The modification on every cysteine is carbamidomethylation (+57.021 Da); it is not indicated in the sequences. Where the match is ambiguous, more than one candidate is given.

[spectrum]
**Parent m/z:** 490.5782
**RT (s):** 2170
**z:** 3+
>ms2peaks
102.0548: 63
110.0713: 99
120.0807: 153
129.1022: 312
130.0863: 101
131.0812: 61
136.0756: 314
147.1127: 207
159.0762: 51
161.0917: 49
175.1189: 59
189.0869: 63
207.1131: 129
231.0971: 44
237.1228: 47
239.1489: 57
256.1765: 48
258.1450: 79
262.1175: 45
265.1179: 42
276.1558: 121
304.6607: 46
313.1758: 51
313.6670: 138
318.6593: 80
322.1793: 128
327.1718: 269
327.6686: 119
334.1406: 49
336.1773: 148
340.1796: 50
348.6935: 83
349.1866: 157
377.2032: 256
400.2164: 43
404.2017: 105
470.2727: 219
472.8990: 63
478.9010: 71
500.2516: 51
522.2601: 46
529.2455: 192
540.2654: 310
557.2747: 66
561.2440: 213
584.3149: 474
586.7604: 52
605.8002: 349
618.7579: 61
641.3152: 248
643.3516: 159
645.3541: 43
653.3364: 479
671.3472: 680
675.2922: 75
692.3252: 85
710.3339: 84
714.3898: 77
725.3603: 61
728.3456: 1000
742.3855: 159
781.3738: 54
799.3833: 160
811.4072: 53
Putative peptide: VRVDNSASTYTEK 99%
Calculated mass: 1468.7158 Da | Precursor mass error: -2.0 ppm | Measured neutral mass: 1468.713 Da | Order not fixed by the main ion series: V1-R2, V3-D4
Marked peaks:
  102.0548 Imm-E
  120.0807 b2-NH3++
  129.1022 y1-H2O
  130.0863 y1-NH3
  131.0812 int SA-CO
  136.0756 Imm-Y
  147.1127 y1
  159.0762 int SA
  161.0917 int ST-CO
  189.0869 int ST
  231.0971 int TE
  237.1228 int TY-CO
  239.1489 b2-NH3
  256.1765 b2
  258.1450 y2-H2O
  265.1179 int TY
  276.1558 y2
  327.1718 b6-H2O++
  336.1773 b6++
  377.2032 y3
  470.2727 b4
  522.2601 y4-H2O
  540.2654 y4
  584.3149 b5
  641.3152 y5
  643.3516 a6
  653.3364 b6-H2O
  671.3472 b6
  710.3339 y6-H2O
  714.3898 a7
  725.3603 b7-NH3
  728.3456 y6
  742.3855 b7
  781.3738 y7-H2O
  799.3833 y7
  811.4072 b8-H2O

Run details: The sample was digested using trypsin. Fragment spectra were generated by HCD and measured on Orbitrap Exploris 480.